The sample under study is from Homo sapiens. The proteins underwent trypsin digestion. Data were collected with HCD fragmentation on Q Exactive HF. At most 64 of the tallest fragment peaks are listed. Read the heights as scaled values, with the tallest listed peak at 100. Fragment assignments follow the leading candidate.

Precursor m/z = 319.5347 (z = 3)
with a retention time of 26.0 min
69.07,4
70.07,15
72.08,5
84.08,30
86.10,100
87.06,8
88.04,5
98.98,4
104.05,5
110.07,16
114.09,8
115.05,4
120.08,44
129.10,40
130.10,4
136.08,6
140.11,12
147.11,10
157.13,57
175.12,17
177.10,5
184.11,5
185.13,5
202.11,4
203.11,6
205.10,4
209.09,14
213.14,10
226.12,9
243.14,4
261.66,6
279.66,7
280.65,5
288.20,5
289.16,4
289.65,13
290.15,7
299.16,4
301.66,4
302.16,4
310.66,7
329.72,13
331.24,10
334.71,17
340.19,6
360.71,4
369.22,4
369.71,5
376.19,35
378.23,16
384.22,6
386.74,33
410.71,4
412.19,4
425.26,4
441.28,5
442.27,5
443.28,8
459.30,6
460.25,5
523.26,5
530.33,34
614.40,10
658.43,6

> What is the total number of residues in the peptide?
Peptide length = 8 residues.

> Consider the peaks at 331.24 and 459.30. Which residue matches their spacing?
The residue mass of glutamine (Q) is 128.06, which matches the gap of 128.06.

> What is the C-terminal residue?
K (lysine).

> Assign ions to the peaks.
m/z 86.10: imm L/I
m/z 157.13: a2
m/z 129.10: y1-18
m/z 530.33: y4
m/z 386.74: y6^2
m/z 84.08: imm K-17
m/z 378.23: y6-17^2
m/z 329.72: y5^2
m/z 147.11: y1
m/z 331.24: y2
m/z 87.06: imm N
m/z 443.28: y7^2
m/z 384.22: int AQK(+56.03)
m/z 459.30: y3
m/z 658.43: y5
m/z 442.27: y3-17
m/z 441.28: y3-18
m/z 185.13: b2

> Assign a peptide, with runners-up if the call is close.
AINKAQK(+56.03)K (0.90)

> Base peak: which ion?
The ion observed at m/z 86.10 is imm L/I. It represents the immonium ion of leucine or isoleucine.

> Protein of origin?
Histone H2B type 1-M (H2BC14, Q99879), residues 18 to 25.